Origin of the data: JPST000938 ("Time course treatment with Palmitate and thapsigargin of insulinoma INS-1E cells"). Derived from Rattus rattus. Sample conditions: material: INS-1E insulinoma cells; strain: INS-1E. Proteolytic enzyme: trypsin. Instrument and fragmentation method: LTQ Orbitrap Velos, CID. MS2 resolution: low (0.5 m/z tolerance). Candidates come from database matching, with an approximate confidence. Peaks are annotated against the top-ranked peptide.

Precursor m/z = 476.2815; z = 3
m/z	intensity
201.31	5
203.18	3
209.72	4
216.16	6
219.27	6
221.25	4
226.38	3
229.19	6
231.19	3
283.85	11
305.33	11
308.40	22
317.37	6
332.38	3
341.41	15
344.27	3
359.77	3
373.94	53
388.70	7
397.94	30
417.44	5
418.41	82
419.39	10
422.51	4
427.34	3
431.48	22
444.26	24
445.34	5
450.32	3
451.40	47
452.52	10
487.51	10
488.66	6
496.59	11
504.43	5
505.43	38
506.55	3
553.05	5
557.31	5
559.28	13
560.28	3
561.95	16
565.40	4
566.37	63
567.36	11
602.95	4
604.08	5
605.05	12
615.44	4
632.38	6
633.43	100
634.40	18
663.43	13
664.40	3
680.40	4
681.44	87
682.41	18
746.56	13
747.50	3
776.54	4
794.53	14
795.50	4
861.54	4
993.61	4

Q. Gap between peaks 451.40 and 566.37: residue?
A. The separation is 114.97, consistent with aspartate (D) at residue mass 115.03.

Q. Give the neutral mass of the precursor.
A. 1425.823 Da, which is the difference m/z − 1.00728 multiplied by 3.

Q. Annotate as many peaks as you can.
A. 283.85 [y2++], 341.41 [y3++], 373.94 [b4++], 397.94 [y4++], 418.41 [b1], 419.39 [b1 13C], 431.48 [b5++], 451.40 [y1], 452.52 [y1 13C], 505.43 [b2 or y6++], 566.37 [y2], 567.36 [y2 13C], 615.44 [b3-H2O], 633.43 [b3], 634.40 [b3 13C], 663.43 [y3-H2O], 681.44 [y3], 682.41 [y3 13C], 746.56 [b4], 747.50 [b4 13C], 776.54 [y4-H2O], 794.53 [y4], 795.50 [y4 13C], 861.54 [b5]

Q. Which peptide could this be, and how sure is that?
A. (+304.21)-ISQLDDK(+304.21)
Assignment confidence: secure
Could also be: nothing close